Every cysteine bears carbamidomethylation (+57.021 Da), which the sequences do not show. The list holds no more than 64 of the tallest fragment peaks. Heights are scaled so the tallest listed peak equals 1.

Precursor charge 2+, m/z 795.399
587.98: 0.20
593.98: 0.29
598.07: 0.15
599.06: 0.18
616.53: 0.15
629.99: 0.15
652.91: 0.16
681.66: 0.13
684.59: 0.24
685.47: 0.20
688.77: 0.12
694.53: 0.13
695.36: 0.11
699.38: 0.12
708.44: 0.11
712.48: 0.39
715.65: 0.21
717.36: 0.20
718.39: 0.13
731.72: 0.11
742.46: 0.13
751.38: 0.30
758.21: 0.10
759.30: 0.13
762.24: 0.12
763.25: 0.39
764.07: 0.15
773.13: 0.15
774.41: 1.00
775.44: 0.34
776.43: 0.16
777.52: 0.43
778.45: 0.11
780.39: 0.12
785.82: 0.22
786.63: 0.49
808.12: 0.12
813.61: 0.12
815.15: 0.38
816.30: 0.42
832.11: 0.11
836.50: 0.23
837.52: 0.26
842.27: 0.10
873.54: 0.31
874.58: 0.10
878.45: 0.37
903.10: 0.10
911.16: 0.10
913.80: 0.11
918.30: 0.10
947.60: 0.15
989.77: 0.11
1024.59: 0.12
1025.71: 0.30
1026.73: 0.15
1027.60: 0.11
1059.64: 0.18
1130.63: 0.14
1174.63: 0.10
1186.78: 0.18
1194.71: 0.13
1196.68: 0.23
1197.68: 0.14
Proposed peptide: ISMQADAVGTEALQR (prob. 99%)
Molecular formula: C65H112N20O24S; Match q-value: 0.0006; Protein's organism: Equus caballus; Precursor neutral mass: 1588.783 Da; Residues whose order the peaks leave open: I1-Q4, D6-A7, G9-T10, E11-A12, L13-R15
Annotation: y5 = 616.53, y7 = 774.41, y8 = 873.54, y10 = 1059.64, y11 = 1130.63, b8 = 816.30, b12 = 1174.63, b7-H2O or y6-H2O = 699.38, y6 or b7 = 717.36, precursor-H2O++ = 786.63, y7 isotope = 775.44, y8 isotope = 874.58

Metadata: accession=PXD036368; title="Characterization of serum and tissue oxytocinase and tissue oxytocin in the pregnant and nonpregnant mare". Origin (species): Equus caballus. Proteins were digested with trypsin. MS used: Orbitrap Fusion. MS2 resolution: low (0.5 m/z tolerance).